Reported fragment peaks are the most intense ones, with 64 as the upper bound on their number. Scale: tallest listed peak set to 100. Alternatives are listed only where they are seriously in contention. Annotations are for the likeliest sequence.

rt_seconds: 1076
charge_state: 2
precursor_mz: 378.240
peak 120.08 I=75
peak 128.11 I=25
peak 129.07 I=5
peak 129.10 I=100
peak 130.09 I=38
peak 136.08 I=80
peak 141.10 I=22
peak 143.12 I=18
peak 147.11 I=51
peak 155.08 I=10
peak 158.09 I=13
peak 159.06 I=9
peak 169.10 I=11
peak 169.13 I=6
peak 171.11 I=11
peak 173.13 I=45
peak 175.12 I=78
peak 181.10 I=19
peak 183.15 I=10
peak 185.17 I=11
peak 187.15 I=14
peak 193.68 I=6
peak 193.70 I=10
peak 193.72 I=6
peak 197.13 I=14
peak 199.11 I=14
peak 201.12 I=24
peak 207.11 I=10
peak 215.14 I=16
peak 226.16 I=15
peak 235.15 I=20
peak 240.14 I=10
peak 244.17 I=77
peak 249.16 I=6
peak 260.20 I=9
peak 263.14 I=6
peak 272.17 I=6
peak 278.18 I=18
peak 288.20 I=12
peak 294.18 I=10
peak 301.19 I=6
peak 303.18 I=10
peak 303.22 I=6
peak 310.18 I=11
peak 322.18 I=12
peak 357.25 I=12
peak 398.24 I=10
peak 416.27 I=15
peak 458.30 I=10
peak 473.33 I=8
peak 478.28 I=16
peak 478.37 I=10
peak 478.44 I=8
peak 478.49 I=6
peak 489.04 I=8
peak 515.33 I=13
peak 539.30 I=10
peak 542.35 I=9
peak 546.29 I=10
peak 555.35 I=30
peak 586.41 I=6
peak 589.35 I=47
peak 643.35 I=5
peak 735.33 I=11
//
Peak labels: 147.11 is y1 +K, 244.17 is y2 +P, 357.25 is y3 +L, 458.30 is y4 +T, 555.35 is y5 +P, 278.18 is y5(2+), 201.12 is b2 +VT, 129.10 is y1-18, 130.09 is y1-17, 226.16 is y2-18, 173.13 is a2
Candidates:
* VTPTLPK [high]
Modified residues: none; Chemical formula: C35H62N8O10; Theoretical neutral mass: 754.4589 Da; Explained intensity: 34%; Protein: Histone lysine demethylase PHF8 (PHF8, Q9UPP1); Position in protein: 885-891; Protein's organism: Homo sapiens

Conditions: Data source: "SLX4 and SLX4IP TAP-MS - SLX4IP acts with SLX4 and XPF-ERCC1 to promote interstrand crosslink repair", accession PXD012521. The sample material stems from Homo sapiens. The sample: strain: HEK293T; material: cells; genotype: stable expression of C-terminal SFB-tagged SLX4IP; treatment: untreated; extract: tandem affinity purification (streptavidin and S-protein beads). Peptides were produced with trypsin as the protease. Data were collected with HCD fragmentation on Q Exactive.